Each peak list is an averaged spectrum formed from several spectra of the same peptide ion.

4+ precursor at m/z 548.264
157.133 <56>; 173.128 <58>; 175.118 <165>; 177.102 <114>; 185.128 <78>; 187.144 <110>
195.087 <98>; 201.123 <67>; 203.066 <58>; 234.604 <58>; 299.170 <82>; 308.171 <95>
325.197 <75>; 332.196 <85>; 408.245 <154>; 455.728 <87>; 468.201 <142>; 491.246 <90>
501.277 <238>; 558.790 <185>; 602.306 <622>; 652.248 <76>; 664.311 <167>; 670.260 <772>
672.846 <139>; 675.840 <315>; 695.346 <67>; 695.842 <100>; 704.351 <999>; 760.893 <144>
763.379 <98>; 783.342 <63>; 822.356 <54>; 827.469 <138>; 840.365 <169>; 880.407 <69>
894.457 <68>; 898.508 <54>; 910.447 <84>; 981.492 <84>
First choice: HGLC[+57.0215]SDLGFSDADRKENIR
Posterior probability: 0.99
Modified residues: carbamidomethylation on C4
Elemental formula: C90H144N30O32S
Calculated monoisotopic mass: 2189.0284 Da
Protein: Adenylyl-sulfate kinase (cysC, P0A6J1)
Residues: 69-87
Protein's organism: Escherichia coli
Assignments: 175.118 is y1; 195.087 is b2; 203.066 is int. SD; 234.604 is b4^2; 308.171 is b3; 408.245 is y6^2; 468.201 is b4; 501.277 is y8^2; 558.790 is y9^2; 602.306 is y10^2; 652.248 is b6-18; 670.260 is b6; 675.840 is y11^2; 695.346 is y12-18^2; 695.842 is y12-17^2; 704.351 is y12^2; 760.893 is y13^2; 783.342 is b7; 822.356 is b8-18; 840.365 is b8

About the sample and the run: The sample analysed here came from Escherichia coli. Fragmentation technique: HCD.